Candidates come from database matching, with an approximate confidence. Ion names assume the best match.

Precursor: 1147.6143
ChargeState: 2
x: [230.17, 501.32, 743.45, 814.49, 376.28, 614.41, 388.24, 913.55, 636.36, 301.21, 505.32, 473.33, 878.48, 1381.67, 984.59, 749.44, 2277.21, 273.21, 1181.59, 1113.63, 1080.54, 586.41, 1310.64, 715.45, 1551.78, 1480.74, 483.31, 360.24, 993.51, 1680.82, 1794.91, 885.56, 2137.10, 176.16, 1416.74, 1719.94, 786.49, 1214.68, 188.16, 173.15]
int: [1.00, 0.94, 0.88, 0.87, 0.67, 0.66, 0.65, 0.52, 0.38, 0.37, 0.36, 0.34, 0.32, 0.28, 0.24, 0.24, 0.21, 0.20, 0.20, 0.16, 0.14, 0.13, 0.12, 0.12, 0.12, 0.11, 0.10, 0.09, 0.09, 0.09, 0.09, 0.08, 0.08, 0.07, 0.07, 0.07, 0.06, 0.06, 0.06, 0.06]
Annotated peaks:
230.17 → whole tag
273.21 → a1
301.21 → b1
360.24 → a2
376.28 → y1
388.24 → b2
473.33 → a3
483.31 → b3-H2O
501.32 → b3
505.32 → y2
586.41 → a4
614.41 → b4
636.36 → y3
715.45 → a5
743.45 → b5
749.44 → y4
786.49 → a6
814.49 → b6
878.48 → y5
885.56 → a7
913.55 → b7
984.59 → b8
993.51 → y6
1080.54 → y7
1113.63 → b9
1181.59 → y8
1214.68 → b10
1310.64 → y9
1381.67 → y10
1416.74 → b12
1480.74 → y11
1551.78 → y12
1680.82 → y13
ID: (tmt)-ASLIEAVAETSDELMEK(tmt) (prob. 99%)
Elemental formula: C93[13C]8H170N20[15N]2O35S
Cleavages seen: 16 of 16
Observed mass: 2293.214 Da

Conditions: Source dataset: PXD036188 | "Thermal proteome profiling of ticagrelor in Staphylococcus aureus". The sample material stems from Staphylococcus aureus. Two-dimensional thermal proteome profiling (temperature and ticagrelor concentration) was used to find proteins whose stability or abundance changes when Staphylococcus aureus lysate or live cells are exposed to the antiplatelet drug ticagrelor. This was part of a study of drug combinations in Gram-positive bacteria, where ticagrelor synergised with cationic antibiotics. The sample: tmt mix: ticagrelor doses and temperatures (2D thermal proteome profiling). Proteins were proteolysed with trypsin. Spectrometer: Q Exactive.